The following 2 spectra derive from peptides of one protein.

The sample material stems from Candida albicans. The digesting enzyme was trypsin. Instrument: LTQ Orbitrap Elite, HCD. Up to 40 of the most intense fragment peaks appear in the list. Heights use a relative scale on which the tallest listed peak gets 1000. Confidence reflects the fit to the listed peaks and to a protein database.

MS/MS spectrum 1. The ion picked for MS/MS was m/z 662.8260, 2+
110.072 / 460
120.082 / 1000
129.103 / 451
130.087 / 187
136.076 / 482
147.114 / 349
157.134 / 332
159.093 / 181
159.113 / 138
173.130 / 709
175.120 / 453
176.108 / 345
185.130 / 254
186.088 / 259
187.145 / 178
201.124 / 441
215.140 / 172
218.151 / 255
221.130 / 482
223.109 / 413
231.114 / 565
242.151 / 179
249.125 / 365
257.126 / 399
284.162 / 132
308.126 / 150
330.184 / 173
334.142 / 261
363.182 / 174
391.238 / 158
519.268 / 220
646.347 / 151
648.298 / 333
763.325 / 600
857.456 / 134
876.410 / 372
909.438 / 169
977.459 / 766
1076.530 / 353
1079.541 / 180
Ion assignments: {"imm(F)": 120.082, "internal TV-CO": 173.130, "y1": 175.120, "internal TL-CO": 187.145, "internal TV": 201.124, "internal TL": 215.140, "a2": 221.130, "b2-H2O": 231.114, "b2": 249.125, "b3-H2O": 330.184, "y5": 648.298, "y6": 763.325, "y7": 876.410, "y8": 977.459, "y9": 1076.530}
Hits:
1. FTVTLDETNER | near certain, 99%

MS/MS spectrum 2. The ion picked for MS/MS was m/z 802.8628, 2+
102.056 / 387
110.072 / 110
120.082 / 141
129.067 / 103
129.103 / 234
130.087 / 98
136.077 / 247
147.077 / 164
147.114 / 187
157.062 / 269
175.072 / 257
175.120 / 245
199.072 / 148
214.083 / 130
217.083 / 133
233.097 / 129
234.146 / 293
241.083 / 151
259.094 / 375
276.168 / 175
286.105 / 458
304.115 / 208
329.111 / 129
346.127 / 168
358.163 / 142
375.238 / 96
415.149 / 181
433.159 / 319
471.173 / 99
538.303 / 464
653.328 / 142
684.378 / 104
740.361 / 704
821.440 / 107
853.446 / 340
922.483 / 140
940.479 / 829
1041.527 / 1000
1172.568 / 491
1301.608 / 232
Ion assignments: {"imm(E)": 102.056, "imm(Y)": 136.077, "a2": 147.077, "b2-H2O": 157.062, "b2": 175.072, "y1": 175.120, "internal SE-H2O": 199.072, "internal SE": 217.083, "internal MT": 233.097, "internal EE-H2O": 241.083, "internal EE": 259.094, "y2": 276.168, "b3-H2O": 286.105, "b3": 304.115, "internal SEE": 346.127, "y3": 375.238, "b4-H2O": 415.149, "b4": 433.159, "y4": 538.303, "y5": 653.328, "y6": 740.361, "y7": 853.446, "y8": 940.479, "y9": 1041.527, "y10": 1172.568, "y11": 1301.608}
Hits:
1. SSEEMTSLSDYVTR | near certain, 99%

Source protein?
Heat shock protein 90 homolog (HSP90, P46598).

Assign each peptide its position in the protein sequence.
FTVTLDETNER (159-169), SSEEMTSLSDYVTR (447-460).

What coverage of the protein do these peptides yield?
Sequence coverage is 4% (25 of 707 residues).